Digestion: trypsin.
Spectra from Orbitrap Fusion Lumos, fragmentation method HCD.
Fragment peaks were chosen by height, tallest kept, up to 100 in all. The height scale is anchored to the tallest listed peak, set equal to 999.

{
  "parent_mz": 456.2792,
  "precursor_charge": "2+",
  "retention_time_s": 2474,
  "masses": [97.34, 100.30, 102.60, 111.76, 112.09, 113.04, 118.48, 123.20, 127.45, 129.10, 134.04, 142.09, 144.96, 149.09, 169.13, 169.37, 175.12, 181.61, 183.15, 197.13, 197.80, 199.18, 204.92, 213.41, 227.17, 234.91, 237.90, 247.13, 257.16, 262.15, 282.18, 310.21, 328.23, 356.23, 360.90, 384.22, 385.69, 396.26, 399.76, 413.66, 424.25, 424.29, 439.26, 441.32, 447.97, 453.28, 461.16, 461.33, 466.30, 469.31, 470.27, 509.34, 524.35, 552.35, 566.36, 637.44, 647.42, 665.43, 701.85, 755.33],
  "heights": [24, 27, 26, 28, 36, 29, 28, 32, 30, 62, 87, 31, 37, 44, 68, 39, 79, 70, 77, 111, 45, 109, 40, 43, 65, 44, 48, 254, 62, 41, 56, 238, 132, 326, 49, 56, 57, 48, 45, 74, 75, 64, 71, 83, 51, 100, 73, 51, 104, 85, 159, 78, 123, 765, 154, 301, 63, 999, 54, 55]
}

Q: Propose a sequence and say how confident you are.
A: KAGVPVLID (prob. 0.99)

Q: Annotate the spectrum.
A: 134.04 y1 | 169.13 VP-28 internal | 197.13 VP internal | 199.18 LI-28 internal | 227.17 LI internal | 247.13 y2 | 257.16 b3 | 310.21 PVL internal | 328.23 a4 | 356.23 b4 | 453.28 b5 | 524.35 a6 | 552.35 b6 | 637.44 a7 | 647.42 b7-18 | 665.43 b7

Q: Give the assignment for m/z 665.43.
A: The peak at m/z 665.43 is b7: the first 7 residues (KAGVPVL), charge 1+.